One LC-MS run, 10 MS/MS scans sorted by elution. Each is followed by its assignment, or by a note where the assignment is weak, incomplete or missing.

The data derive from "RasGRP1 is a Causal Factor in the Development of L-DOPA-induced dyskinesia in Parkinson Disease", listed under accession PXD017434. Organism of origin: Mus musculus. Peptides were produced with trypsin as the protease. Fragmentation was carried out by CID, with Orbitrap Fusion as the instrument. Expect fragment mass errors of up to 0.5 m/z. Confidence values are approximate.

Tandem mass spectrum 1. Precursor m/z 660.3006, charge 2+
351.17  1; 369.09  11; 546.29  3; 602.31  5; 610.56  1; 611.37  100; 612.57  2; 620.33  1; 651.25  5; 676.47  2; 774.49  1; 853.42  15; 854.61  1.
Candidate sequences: {"[TMT6plex]-SGGDTHS[Phospho]PPR": "possible, 55%", "[TMT6plex]-SGGDT[Phospho]HSPPR": "unlikely, 5%"}
The fragments leave the site open.
Precursor neutral mass: 1318.587 Da
What each peak is for the leading candidate:
351.17  1 <unassigned>; 369.09  11 <y3>; 546.29  3 <b4>; 602.31  5 <unassigned>; 610.56  1 <unassigned>; 611.37  100 <precursor-H3PO4^2>; 612.57  2 <unassigned>; 620.33  1 <unassigned>; 651.25  5 <precursor-H2O^2>; 676.47  2 <y6-H3PO4>; 774.49  1 <unassigned>; 853.42  15 <b7-H3PO4>; 854.61  1 <b7-H3PO4 isotope>.

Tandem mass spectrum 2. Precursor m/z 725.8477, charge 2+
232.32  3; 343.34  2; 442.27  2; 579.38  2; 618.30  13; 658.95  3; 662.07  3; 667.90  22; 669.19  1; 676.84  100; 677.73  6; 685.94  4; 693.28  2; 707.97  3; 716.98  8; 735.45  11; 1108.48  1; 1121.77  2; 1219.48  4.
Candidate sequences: {"[TMT6plex]-IVHSS[Phospho]PSSDGR": "probable, 85%", "[TMT6plex]-IVHS[Phospho]SPSSDGR": "unlikely, 10%"}
The fragments leave the site open.
Elemental formula: C54[13C]4H97N17[15N]O23P
Precursor mass error: -0.5 ppm
Species: Mus musculus
Precursor neutral mass: 1449.681 Da
What each peak is for the leading candidate:
232.32  3 <y2>; 343.34  2 <b1>; 442.27  2 <b2>; 579.38  2 <b3>; 618.30  13 <y6>; 658.95  3 <unassigned>; 662.07  3 <unassigned>; 667.90  22 <unassigned>; 669.19  1 <unassigned>; 676.84  100 <precursor-H3PO4^2>; 677.73  6 <unassigned>; 685.94  4 <unassigned>; 693.28  2 <unassigned>; 707.97  3 <unassigned>; 716.98  8 <precursor-H2O^2>; 735.45  11 <b5-H3PO4>; 1108.48  1 <y10>; 1121.77  2 <b9-H3PO4>; 1219.48  4 <b9>.

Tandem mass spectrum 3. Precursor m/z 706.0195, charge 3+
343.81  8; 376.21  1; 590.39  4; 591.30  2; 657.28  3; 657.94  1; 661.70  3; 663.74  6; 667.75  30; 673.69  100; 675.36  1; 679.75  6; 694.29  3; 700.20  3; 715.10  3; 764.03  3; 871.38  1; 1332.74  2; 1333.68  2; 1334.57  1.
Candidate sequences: {"[TMT6plex]-STGDSQNLGSSS[Phospho]PGRK[TMT6plex]": "possible, 40%", "[TMT6plex]-STGDSQNLGS[Phospho]SSPGRK[TMT6plex]": "unlikely, 5%", "[TMT6plex]-STGDSQNLGSS[Phospho]SPGRK[TMT6plex]": "unlikely, 5%", "[TMT6plex]-STGDS[Phospho]QNLGSSSPGRK[TMT6plex]": "unlikely, 5%"}
The fragments leave the site open.
Precursor neutral mass: 2115.037 Da
What each peak is for the leading candidate:
343.81  8 <y4^2>; 376.21  1 <y1>; 590.39  4 <b4>; 591.30  2 <b4 isotope>; 657.28  3 <unassigned>; 657.94  1 <unassigned>; 661.70  3 <unassigned>; 663.74  6 <unassigned>; 667.75  30 <unassigned>; 673.69  100 <precursor-H3PO4^3>; 675.36  1 <unassigned>; 679.75  6 <unassigned>; 694.29  3 <unassigned>; 700.20  3 <precursor-H2O^3>; 715.10  3 <y12-H3PO4^2>; 764.03  3 <y12^2>; 871.38  1 <unassigned>; 1332.74  2 <b12-H3PO4>; 1333.68  2 <unassigned>; 1334.57  1 <unassigned>.

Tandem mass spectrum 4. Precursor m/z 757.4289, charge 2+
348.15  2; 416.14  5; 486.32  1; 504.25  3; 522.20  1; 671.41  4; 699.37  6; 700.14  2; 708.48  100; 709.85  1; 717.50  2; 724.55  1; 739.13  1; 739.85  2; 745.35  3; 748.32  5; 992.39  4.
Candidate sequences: {"[TMT6plex]-K[TMT6plex]VSTS[Phospho]GQIR": "unlikely, 25%", "[TMT6plex]-K[TMT6plex]VS[Phospho]TSGQIR": "unlikely, 20%", "[TMT6plex]-K[TMT6plex]VST[Phospho]SGQIR": "unlikely, 15%"}
The fragments leave the site open.
Precursor neutral mass: 1512.843 Da
What each peak is for the leading candidate:
348.15  2 <unassigned>; 416.14  5 <y3>; 486.32  1 <unassigned>; 504.25  3 <unassigned>; 522.20  1 <unassigned>; 671.41  4 <unassigned>; 699.37  6 <unassigned>; 700.14  2 <unassigned>; 708.48  100 <precursor-H3PO4^2>; 709.85  1 <unassigned>; 717.50  2 <unassigned>; 724.55  1 <unassigned>; 739.13  1 <unassigned>; 739.85  2 <unassigned>; 745.35  3 <a3>; 748.32  5 <precursor-H2O^2>; 992.39  4 <unassigned>.

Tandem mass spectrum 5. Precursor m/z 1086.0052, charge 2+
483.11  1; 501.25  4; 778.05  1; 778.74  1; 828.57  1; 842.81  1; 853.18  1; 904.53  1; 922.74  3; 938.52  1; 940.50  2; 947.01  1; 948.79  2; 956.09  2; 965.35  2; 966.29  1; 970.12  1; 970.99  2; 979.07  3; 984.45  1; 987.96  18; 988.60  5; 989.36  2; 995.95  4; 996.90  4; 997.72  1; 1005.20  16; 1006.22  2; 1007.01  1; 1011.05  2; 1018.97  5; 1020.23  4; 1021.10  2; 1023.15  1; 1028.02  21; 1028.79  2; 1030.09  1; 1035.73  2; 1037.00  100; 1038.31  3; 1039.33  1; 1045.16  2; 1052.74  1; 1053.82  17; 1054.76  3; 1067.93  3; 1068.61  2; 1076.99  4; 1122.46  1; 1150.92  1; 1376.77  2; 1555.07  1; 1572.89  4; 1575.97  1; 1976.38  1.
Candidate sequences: {"[TMT6plex]-TST[Phospho]PVRSPGGS[Phospho]TM[Oxidation]MK[TMT6plex]": "unlikely, 20%", "[TMT6plex]-TST[Phospho]PVRS[Phospho]PGGSTM[Oxidation]MK[TMT6plex]": "unlikely, 20%", "[TMT6plex]-TST[Phospho]PVRSPGGST[Phospho]M[Oxidation]MK[TMT6plex]": "unlikely, 15%", "[TMT6plex]-TST[Phospho]PVRS[Phospho]PGGSTMM[Oxidation]K[TMT6plex]": "unlikely, 15%"}
The fragments leave the site open.
Precursor neutral mass: 2169.996 Da
What each peak is for the leading candidate:
483.11  1 <unassigned>; 501.25  4 <b3-H3PO4>; 778.05  1 <unassigned>; 778.74  1 <unassigned>; 828.57  1 <unassigned>; 842.81  1 <unassigned>; 853.18  1 <unassigned>; 904.53  1 <unassigned>; 922.74  3 <unassigned>; 938.52  1 <y7-H3PO4>; 940.50  2 <b7-H3PO4>; 947.01  1 <unassigned>; 948.79  2 <unassigned>; 956.09  2 <unassigned>; 965.35  2 <unassigned>; 966.29  1 <unassigned>; 970.12  1 <unassigned>; 970.99  2 <unassigned>; 979.07  3 <unassigned>; 984.45  1 <unassigned>; 987.96  18 <unassigned>; 988.60  5 <unassigned>; 989.36  2 <unassigned>; 995.95  4 <unassigned>; 996.90  4 <unassigned>; 997.72  1 <unassigned>; 1005.20  16 <unassigned>; 1006.22  2 <unassigned>; 1007.01  1 <unassigned>; 1011.05  2 <unassigned>; 1018.97  5 <unassigned>; 1020.23  4 <unassigned>; 1021.10  2 <unassigned>; 1023.15  1 <unassigned>; 1028.02  21 <unassigned>; 1028.79  2 <unassigned>; 1030.09  1 <unassigned>; 1035.73  2 <unassigned>; 1037.00  100 <precursor-H3PO4^2>; 1038.31  3 <b7>; 1039.33  1 <b7 isotope>; 1045.16  2 <unassigned>; 1052.74  1 <unassigned>; 1053.82  17 <unassigned>; 1054.76  3 <unassigned>; 1067.93  3 <unassigned>; 1068.61  2 <unassigned>; 1076.99  4 <precursor-H2O^2>; 1122.46  1 <y9-H3PO4>; 1150.92  1 <unassigned>; 1376.77  2 <unassigned>; 1555.07  1 <unassigned>; 1572.89  4 <y12>; 1575.97  1 <unassigned>; 1976.38  1 <unassigned>.

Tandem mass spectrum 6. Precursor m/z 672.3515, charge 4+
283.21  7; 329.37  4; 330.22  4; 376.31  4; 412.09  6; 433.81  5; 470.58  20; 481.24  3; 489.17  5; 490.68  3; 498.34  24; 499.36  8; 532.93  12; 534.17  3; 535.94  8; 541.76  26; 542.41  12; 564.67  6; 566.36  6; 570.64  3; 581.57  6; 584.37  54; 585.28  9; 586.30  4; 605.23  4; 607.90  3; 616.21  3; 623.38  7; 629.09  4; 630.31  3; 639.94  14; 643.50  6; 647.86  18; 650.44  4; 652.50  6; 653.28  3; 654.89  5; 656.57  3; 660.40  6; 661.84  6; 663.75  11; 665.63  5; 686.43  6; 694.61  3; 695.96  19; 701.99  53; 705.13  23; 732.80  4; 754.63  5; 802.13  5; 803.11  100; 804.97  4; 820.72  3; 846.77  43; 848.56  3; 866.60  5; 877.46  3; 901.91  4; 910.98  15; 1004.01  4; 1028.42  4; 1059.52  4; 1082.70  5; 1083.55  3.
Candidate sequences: {"[TMT6plex]-VPSAPGQESPVPDTK[TMT6plex]ST[Phospho]PPTR": "likely, 75%", "[TMT6plex]-VPSAPGQESPVPDTK[TMT6plex]S[Phospho]TPPTR": "unlikely, 20%"}
The fragments leave the site open.
Species: Mus musculus
Precursor neutral mass: 2685.377 Da
What each peak is for the leading candidate:
283.21  7 <unassigned>; 329.37  4 <b1>; 330.22  4 <unassigned>; 376.31  4 <unassigned>; 412.09  6 <unassigned>; 433.81  5 <unassigned>; 470.58  20 <unassigned>; 481.24  3 <unassigned>; 489.17  5 <unassigned>; 490.68  3 <unassigned>; 498.34  24 <b8^2>; 499.36  8 <unassigned>; 532.93  12 <unassigned>; 534.17  3 <unassigned>; 535.94  8 <y12^3>; 541.76  26 <b9^2>; 542.41  12 <unassigned>; 564.67  6 <unassigned>; 566.36  6 <b4-H2O>; 570.64  3 <unassigned>; 581.57  6 <unassigned>; 584.37  54 <b4>; 585.28  9 <b4 isotope>; 586.30  4 <unassigned>; 605.23  4 <unassigned>; 607.90  3 <unassigned>; 616.21  3 <unassigned>; 623.38  7 <unassigned>; 629.09  4 <unassigned>; 630.31  3 <unassigned>; 639.94  14 <b11^2>; 643.50  6 <unassigned>; 647.86  18 <precursor-H3PO4^4>; 650.44  4 <unassigned>; 652.50  6 <unassigned>; 653.28  3 <unassigned>; 654.89  5 <unassigned>; 656.57  3 <unassigned>; 660.40  6 <unassigned>; 661.84  6 <unassigned>; 663.75  11 <unassigned>; 665.63  5 <unassigned>; 686.43  6 <unassigned>; 694.61  3 <unassigned>; 695.96  19 <y10-H2O^2 or y17-H2O^3>; 701.99  53 <y17^3>; 705.13  23 <y10^2>; 732.80  4 <unassigned>; 754.63  5 <unassigned>; 802.13  5 <unassigned>; 803.11  100 <y12^2>; 804.97  4 <unassigned>; 820.72  3 <unassigned>; 846.77  43 <y13^2>; 848.56  3 <unassigned>; 866.60  5 <b7>; 877.46  3 <unassigned>; 901.91  4 <unassigned>; 910.98  15 <y14^2>; 1004.01  4 <unassigned>; 1028.42  4 <unassigned>; 1059.52  4 <unassigned>; 1082.70  5 <unassigned>; 1083.55  3 <unassigned>.

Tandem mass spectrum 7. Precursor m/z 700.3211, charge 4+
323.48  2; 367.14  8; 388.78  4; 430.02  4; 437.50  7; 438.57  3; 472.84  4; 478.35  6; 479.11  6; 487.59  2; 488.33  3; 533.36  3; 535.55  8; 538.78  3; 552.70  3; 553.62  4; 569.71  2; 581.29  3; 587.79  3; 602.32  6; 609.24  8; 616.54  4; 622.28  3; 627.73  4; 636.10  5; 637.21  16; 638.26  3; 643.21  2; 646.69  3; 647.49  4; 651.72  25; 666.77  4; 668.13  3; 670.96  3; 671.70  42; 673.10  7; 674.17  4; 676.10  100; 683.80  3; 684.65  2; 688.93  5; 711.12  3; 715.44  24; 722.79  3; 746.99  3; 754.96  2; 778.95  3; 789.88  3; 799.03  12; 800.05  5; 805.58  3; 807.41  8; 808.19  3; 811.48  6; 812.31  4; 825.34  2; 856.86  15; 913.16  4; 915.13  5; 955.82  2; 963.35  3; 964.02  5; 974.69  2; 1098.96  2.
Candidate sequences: {"[TMT6plex]-HPS[Phospho]IETLDS[Phospho]PTGSHVEWC[Carbamidomethyl]K[TMT6plex]": "probable, 90%", "[TMT6plex]-HPSIET[Phospho]LDS[Phospho]PTGSHVEWC[Carbamidomethyl]K[TMT6plex]": "unlikely, 5%"}
The fragments leave the site open.
Elemental formula: C110[13C]8H184N28[15N]2O42P2S
Precursor mass error: -1.3 ppm
Species: Mus musculus
Precursor neutral mass: 2797.255 Da
What each peak is for the leading candidate:
323.48  2 <unassigned>; 367.14  8 <b1>; 388.78  4 <unassigned>; 430.02  4 <unassigned>; 437.50  7 <unassigned>; 438.57  3 <unassigned>; 472.84  4 <unassigned>; 478.35  6 <unassigned>; 479.11  6 <unassigned>; 487.59  2 <unassigned>; 488.33  3 <unassigned>; 533.36  3 <b3-H3PO4>; 535.55  8 <unassigned>; 538.78  3 <unassigned>; 552.70  3 <unassigned>; 553.62  4 <unassigned>; 569.71  2 <unassigned>; 581.29  3 <unassigned>; 587.79  3 <unassigned>; 602.32  6 <unassigned>; 609.24  8 <unassigned>; 616.54  4 <unassigned>; 622.28  3 <unassigned>; 627.73  4 <unassigned>; 636.10  5 <unassigned>; 637.21  16 <unassigned>; 638.26  3 <unassigned>; 643.21  2 <unassigned>; 646.69  3 <unassigned>; 647.49  4 <unassigned>; 651.72  25 <unassigned>; 666.77  4 <unassigned>; 668.13  3 <unassigned>; 670.96  3 <unassigned>; 671.70  42 <unassigned>; 673.10  7 <unassigned>; 674.17  4 <unassigned>; 676.10  100 <precursor-H3PO4^4>; 683.80  3 <unassigned>; 684.65  2 <unassigned>; 688.93  5 <unassigned>; 711.12  3 <unassigned>; 715.44  24 <y10^2>; 722.79  3 <unassigned>; 746.99  3 <unassigned>; 754.96  2 <unassigned>; 778.95  3 <unassigned>; 789.88  3 <unassigned>; 799.03  12 <y11^2>; 800.05  5 <unassigned>; 805.58  3 <unassigned>; 807.41  8 <unassigned>; 808.19  3 <unassigned>; 811.48  6 <unassigned>; 812.31  4 <unassigned>; 825.34  2 <unassigned>; 856.86  15 <y12^2 or b13^2>; 913.16  4 <unassigned>; 915.13  5 <unassigned>; 955.82  2 <unassigned>; 963.35  3 <unassigned>; 964.02  5 <unassigned>; 974.69  2 <unassigned>; 1098.96  2 <unassigned>.

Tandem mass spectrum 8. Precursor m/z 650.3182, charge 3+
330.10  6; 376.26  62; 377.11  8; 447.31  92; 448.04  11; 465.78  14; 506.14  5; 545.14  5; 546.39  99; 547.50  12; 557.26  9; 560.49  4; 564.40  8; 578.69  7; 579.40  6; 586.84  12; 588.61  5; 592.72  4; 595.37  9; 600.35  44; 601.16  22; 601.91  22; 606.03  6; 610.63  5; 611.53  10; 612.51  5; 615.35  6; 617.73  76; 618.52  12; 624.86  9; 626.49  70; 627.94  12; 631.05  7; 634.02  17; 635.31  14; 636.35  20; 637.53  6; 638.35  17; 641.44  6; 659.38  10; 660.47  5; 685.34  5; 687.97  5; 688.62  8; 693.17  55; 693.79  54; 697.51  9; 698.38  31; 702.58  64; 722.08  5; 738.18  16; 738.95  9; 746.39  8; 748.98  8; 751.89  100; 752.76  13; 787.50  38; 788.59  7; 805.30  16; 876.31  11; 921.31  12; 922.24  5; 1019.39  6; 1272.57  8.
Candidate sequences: {"[TMT6plex]-DS[Phospho]SVPGS[Phospho]PSSIVAK[TMT6plex]": "likely, 70%", "[TMT6plex]-DSS[Phospho]VPGS[Phospho]PSSIVAK[TMT6plex]": "unlikely, 30%"}
The fragments leave the site open.
Species: Mus musculus
Precursor neutral mass: 1947.933 Da
What each peak is for the leading candidate:
330.10  6 <unassigned>; 376.26  62 <y1>; 377.11  8 <y1 isotope>; 447.31  92 <y2>; 448.04  11 <unassigned>; 465.78  14 <y7^2>; 506.14  5 <unassigned>; 545.14  5 <unassigned>; 546.39  99 <y3>; 547.50  12 <y3 isotope>; 557.26  9 <unassigned>; 560.49  4 <unassigned>; 564.40  8 <unassigned>; 578.69  7 <unassigned>; 579.40  6 <unassigned>; 586.84  12 <unassigned>; 588.61  5 <unassigned>; 592.72  4 <unassigned>; 595.37  9 <unassigned>; 600.35  44 <b4-H3PO4>; 601.16  22 <b4-H3PO4 isotope>; 601.91  22 <unassigned>; 606.03  6 <unassigned>; 610.63  5 <unassigned>; 611.53  10 <unassigned>; 612.51  5 <unassigned>; 615.35  6 <unassigned>; 617.73  76 <precursor-H3PO4^3>; 618.52  12 <unassigned>; 624.86  9 <unassigned>; 626.49  70 <y10^2>; 627.94  12 <unassigned>; 631.05  7 <unassigned>; 634.02  17 <unassigned>; 635.31  14 <unassigned>; 636.35  20 <unassigned>; 637.53  6 <unassigned>; 638.35  17 <unassigned>; 641.44  6 <y4-H2O>; 659.38  10 <y4>; 660.47  5 <y4 isotope>; 685.34  5 <unassigned>; 687.97  5 <unassigned>; 688.62  8 <unassigned>; 693.17  55 <b11-H2O^2>; 693.79  54 <unassigned>; 697.51  9 <b5-H3PO4>; 698.38  31 <b4>; 702.58  64 <b11^2>; 722.08  5 <unassigned>; 738.18  16 <unassigned>; 738.95  9 <unassigned>; 746.39  8 <y5>; 748.98  8 <unassigned>; 751.89  100 <b12^2>; 752.76  13 <unassigned>; 787.50  38 <b13^2>; 788.59  7 <unassigned>; 805.30  16 <unassigned>; 876.31  11 <unassigned>; 921.31  12 <b7-H3PO4>; 922.24  5 <b7-H3PO4 isotope>; 1019.39  6 <b7>; 1272.57  8 <b10-H2O>.

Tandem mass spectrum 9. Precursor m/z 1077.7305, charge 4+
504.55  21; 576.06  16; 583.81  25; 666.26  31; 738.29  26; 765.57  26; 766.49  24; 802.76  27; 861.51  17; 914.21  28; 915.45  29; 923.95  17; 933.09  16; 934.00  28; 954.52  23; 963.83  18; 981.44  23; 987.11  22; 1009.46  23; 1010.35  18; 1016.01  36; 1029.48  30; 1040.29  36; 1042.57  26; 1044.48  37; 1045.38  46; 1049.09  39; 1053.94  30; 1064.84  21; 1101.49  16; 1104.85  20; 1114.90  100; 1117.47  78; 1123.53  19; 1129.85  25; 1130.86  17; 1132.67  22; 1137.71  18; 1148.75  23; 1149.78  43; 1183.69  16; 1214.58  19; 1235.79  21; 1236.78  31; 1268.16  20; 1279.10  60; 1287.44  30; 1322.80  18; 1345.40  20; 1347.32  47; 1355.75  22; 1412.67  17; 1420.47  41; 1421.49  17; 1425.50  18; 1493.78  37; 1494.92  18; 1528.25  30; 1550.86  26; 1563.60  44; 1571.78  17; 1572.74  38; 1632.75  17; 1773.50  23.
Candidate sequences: {"[TMT6plex]-EGILADC[Carbamidomethyl]EK[TMT6plex]ETC[Carbamidomethyl]S[Phospho]PVS[Phospho]EGEEFSSPATNTC[Carbamidomethyl]GAK[TMT6plex]": "unlikely, 25%", "[TMT6plex]-EGILADC[Carbamidomethyl]EK[TMT6plex]ET[Phospho]C[Carbamidomethyl]S[Phospho]PVSEGEEFSSPATNTC[Carbamidomethyl]GAK[TMT6plex]": "unlikely, 15%", "[TMT6plex]-EGILADC[Carbamidomethyl]EK[TMT6plex]ETC[Carbamidomethyl]S[Phospho]PVSEGEEFSS[Phospho]PATNTC[Carbamidomethyl]GAK[TMT6plex]": "unlikely, 10%", "[TMT6plex]-EGILADC[Carbamidomethyl]EK[TMT6plex]ETC[Carbamidomethyl]SPVSEGEEFS[Phospho]S[Phospho]PATNTC[Carbamidomethyl]GAK[TMT6plex]": "unlikely, 5%"}
The fragments leave the site open.
Precursor neutral mass: 4306.893 Da
What each peak is for the leading candidate:
504.55  21 <y3>; 576.06  16 <unassigned>; 583.81  25 <unassigned>; 666.26  31 <unassigned>; 738.29  26 <b9^2>; 765.57  26 <y5>; 766.49  24 <unassigned>; 802.76  27 <b10^2>; 861.51  17 <y6-H2O>; 914.21  28 <unassigned>; 915.45  29 <unassigned>; 923.95  17 <unassigned>; 933.09  16 <b12^2>; 934.00  28 <unassigned>; 954.52  23 <unassigned>; 963.83  18 <unassigned>; 981.44  23 <unassigned>; 987.11  22 <unassigned>; 1009.46  23 <unassigned>; 1010.35  18 <unassigned>; 1016.01  36 <b14-H3PO4^2>; 1029.48  30 <unassigned>; 1040.29  36 <unassigned>; 1042.57  26 <unassigned>; 1044.48  37 <unassigned>; 1045.38  46 <unassigned>; 1049.09  39 <unassigned>; 1053.94  30 <unassigned>; 1064.84  21 <y24^3 or b14^2>; 1101.49  16 <unassigned>; 1104.85  20 <unassigned>; 1114.90  100 <b15^2>; 1117.47  78 <b8>; 1123.53  19 <unassigned>; 1129.85  25 <unassigned>; 1130.86  17 <unassigned>; 1132.67  22 <unassigned>; 1137.71  18 <unassigned>; 1148.75  23 <y9>; 1149.78  43 <unassigned>; 1183.69  16 <unassigned>; 1214.58  19 <unassigned>; 1235.79  21 <y10>; 1236.78  31 <unassigned>; 1268.16  20 <unassigned>; 1279.10  60 <unassigned>; 1287.44  30 <unassigned>; 1322.80  18 <y11>; 1345.40  20 <unassigned>; 1347.32  47 <unassigned>; 1355.75  22 <b19^2>; 1412.67  17 <unassigned>; 1420.47  41 <b20^2>; 1421.49  17 <unassigned>; 1425.50  18 <unassigned>; 1493.78  37 <b21^2>; 1494.92  18 <unassigned>; 1528.25  30 <b22-H2O^2>; 1550.86  26 <unassigned>; 1563.60  44 <unassigned>; 1571.78  17 <b23-H2O^2>; 1572.74  38 <unassigned>; 1632.75  17 <unassigned>; 1773.50  23 <unassigned>.

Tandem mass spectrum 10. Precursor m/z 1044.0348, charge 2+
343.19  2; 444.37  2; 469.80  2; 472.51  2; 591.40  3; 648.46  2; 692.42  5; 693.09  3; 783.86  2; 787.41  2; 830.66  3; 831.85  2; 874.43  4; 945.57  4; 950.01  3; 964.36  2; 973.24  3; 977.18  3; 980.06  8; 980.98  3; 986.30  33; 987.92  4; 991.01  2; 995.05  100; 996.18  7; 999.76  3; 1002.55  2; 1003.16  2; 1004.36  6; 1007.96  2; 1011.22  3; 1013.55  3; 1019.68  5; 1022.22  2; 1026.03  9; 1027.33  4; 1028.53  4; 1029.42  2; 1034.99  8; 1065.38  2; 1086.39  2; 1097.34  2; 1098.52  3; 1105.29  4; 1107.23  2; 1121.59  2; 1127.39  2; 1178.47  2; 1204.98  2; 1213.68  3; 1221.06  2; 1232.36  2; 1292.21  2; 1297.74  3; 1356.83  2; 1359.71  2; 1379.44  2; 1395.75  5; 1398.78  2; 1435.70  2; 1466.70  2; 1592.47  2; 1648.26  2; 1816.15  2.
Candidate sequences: {"[TMT6plex]-ITFTPS[Phospho]SGISSEVTVPR": "possible, 50%", "[TMT6plex]-ITFTPSS[Phospho]GISSEVTVPR": "possible, 45%"}
The fragments leave the site open.
Species: Mus musculus
Precursor neutral mass: 2086.055 Da
What each peak is for the leading candidate:
343.19  2 <b1>; 444.37  2 <b2>; 469.80  2 <unassigned>; 472.51  2 <y4>; 591.40  3 <b3>; 648.46  2 <unassigned>; 692.42  5 <b4>; 693.09  3 <unassigned>; 783.86  2 <unassigned>; 787.41  2 <y7>; 830.66  3 <unassigned>; 831.85  2 <unassigned>; 874.43  4 <y8>; 945.57  4 <b7-H3PO4>; 950.01  3 <unassigned>; 964.36  2 <unassigned>; 973.24  3 <unassigned>; 977.18  3 <unassigned>; 980.06  8 <unassigned>; 980.98  3 <unassigned>; 986.30  33 <unassigned>; 987.92  4 <unassigned>; 991.01  2 <unassigned>; 995.05  100 <precursor-H3PO4^2>; 996.18  7 <unassigned>; 999.76  3 <unassigned>; 1002.55  2 <b8-H3PO4>; 1003.16  2 <unassigned>; 1004.36  6 <unassigned>; 1007.96  2 <unassigned>; 1011.22  3 <unassigned>; 1013.55  3 <unassigned>; 1019.68  5 <unassigned>; 1022.22  2 <unassigned>; 1026.03  9 <unassigned>; 1027.33  4 <unassigned>; 1028.53  4 <unassigned>; 1029.42  2 <unassigned>; 1034.99  8 <precursor-H2O^2>; 1065.38  2 <unassigned>; 1086.39  2 <unassigned>; 1097.34  2 <unassigned>; 1098.52  3 <unassigned>; 1105.29  4 <unassigned>; 1107.23  2 <unassigned>; 1121.59  2 <unassigned>; 1127.39  2 <unassigned>; 1178.47  2 <unassigned>; 1204.98  2 <unassigned>; 1213.68  3 <b9>; 1221.06  2 <unassigned>; 1232.36  2 <unassigned>; 1292.21  2 <unassigned>; 1297.74  3 <y13-H3PO4>; 1356.83  2 <unassigned>; 1359.71  2 <unassigned>; 1379.44  2 <unassigned>; 1395.75  5 <y13>; 1398.78  2 <y14-H3PO4>; 1435.70  2 <unassigned>; 1466.70  2 <unassigned>; 1592.47  2 <unassigned>; 1648.26  2 <unassigned>; 1816.15  2 <unassigned>.